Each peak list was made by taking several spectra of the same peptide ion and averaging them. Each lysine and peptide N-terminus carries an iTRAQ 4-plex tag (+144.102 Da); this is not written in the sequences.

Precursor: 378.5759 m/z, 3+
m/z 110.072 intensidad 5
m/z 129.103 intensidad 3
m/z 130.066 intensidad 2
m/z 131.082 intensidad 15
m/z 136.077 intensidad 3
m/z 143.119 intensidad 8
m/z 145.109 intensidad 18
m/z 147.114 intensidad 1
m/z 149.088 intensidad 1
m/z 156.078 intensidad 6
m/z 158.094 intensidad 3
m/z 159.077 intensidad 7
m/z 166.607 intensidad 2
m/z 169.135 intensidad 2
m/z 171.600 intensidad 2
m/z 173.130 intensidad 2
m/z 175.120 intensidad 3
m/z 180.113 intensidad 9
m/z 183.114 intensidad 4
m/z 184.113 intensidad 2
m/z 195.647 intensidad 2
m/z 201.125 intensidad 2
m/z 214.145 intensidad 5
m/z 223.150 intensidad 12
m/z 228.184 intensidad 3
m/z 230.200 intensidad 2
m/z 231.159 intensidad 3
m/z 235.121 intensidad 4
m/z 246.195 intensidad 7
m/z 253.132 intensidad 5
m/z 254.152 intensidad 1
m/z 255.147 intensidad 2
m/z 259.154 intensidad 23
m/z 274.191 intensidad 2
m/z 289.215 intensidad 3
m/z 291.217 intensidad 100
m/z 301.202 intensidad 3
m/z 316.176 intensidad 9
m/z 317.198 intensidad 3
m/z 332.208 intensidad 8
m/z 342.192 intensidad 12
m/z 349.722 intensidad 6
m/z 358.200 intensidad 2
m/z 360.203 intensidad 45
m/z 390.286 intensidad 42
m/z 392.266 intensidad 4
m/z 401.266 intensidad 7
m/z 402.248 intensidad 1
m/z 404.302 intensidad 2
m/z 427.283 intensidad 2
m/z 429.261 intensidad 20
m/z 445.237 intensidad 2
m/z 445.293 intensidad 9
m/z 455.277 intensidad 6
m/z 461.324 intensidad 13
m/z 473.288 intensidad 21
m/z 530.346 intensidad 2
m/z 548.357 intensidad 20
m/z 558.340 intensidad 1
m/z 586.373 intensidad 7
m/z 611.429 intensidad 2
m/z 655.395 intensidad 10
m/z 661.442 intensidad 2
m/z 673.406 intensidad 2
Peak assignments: y1 +K (291.217) | y2 +V (390.286) | y2^2 (195.647) | y3 +A (461.324) | y4 +S (548.357) | y5 +L (661.442) | b1 +N (259.154) | b2 +T (360.203) | b3 +I (473.288) | b4 +L (586.373) | b5 +S (673.406) | y1-NH3 (274.191) | y4-H2O (530.346) | b2-H2O (342.192) | b3-H2O (455.277) | b5-H2O (655.395) | a2 (332.208) | a3 (445.293) | int. SA-CO (131.082) | int. SA (159.077) | int. LS-CO (173.130) | int. LS-H2O (183.114) | int. LS (201.125) | intact tag (145.109)
Sequences that fit:
  NTILSAVK (prob. 0.99)
Modified residues: only the fixed ones | Theoretical neutral mass: 1132.7059 Da | Bonds covered: 7 of 7

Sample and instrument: The material is from Plasmodium falciparum. Dissociation method: HCD.